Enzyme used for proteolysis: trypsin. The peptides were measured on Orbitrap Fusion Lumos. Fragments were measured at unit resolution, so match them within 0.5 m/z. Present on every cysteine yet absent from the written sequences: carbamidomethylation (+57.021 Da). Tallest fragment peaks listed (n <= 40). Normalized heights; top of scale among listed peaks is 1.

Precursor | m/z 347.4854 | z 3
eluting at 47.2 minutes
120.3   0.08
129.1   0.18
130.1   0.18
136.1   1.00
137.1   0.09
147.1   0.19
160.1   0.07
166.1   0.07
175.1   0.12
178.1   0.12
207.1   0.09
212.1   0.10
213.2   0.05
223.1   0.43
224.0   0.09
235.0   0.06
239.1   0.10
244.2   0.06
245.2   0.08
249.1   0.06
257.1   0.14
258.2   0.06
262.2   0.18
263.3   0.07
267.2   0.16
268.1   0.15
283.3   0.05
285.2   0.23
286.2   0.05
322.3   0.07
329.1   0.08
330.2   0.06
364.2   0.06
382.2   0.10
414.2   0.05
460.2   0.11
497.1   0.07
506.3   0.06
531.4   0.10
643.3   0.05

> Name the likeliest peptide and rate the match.
SYFHEDDK
Certainty: 95%
Alternative assignments: none close

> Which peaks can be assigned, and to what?
  147.1 y1
  262.2 y2
  506.3 y4
  643.3 y5
  322.3 y5^2
  129.1 y1-H2O
  244.2 y2-H2O
  223.1 a2
  120.3 Imm-F
  136.1 Imm-Y